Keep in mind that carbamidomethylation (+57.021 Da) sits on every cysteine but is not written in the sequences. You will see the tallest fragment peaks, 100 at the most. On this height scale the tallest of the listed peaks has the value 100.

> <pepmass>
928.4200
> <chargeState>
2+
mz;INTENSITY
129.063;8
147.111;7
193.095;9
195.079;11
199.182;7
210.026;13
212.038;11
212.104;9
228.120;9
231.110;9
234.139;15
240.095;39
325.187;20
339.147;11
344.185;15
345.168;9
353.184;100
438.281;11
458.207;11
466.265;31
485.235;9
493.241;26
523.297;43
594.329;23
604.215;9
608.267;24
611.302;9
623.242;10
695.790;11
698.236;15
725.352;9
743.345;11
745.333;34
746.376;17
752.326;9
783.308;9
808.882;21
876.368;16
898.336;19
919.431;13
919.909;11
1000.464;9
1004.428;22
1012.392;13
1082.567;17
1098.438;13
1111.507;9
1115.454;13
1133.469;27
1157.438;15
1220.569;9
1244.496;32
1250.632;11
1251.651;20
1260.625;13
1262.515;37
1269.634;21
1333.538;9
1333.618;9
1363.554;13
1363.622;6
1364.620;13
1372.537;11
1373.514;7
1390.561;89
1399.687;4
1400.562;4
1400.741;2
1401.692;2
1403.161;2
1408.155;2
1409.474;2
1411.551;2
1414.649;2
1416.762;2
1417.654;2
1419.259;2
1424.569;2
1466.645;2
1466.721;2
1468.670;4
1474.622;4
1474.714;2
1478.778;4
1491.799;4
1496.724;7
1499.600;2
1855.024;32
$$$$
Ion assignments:
- b3, 353.184
- y12, 1390.561
- b5, 523.297
- b2, 240.095
- y10, 1262.515
- y6, 745.333
- y10-H2O, 1244.496
- b4, 466.265
- y9, 1133.469
- y4, 493.241
- y5, 608.267
- b6, 594.329
- y8, 1004.428
- y14++, 808.882
- a3, 325.187
- y7, 876.368
- precursor-H2O++, 919.431
- y9-H2O, 1115.454
- precursor-NH3++, 919.909
- y12-H2O, 1372.537
- y12++, 695.790
- y10-NH3++, 623.242
- b10, 1111.507
- y13++, 752.326
- a2, 212.104
- y11, 1333.538
- y1, 147.111
Assignment: [Gln->pyro-Glu]-QQLLGAEEQMHDMQSK
ID confidence: very strong, 99%
Precursor mass error: +0.8 ppm
Order not shown by the fragments: Q1-Q2, M13-S15

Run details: Sample source (organism): Sus scrofa domesticus. Enzyme: trypsin. Mass spectrometer used: TripleTOF 5600.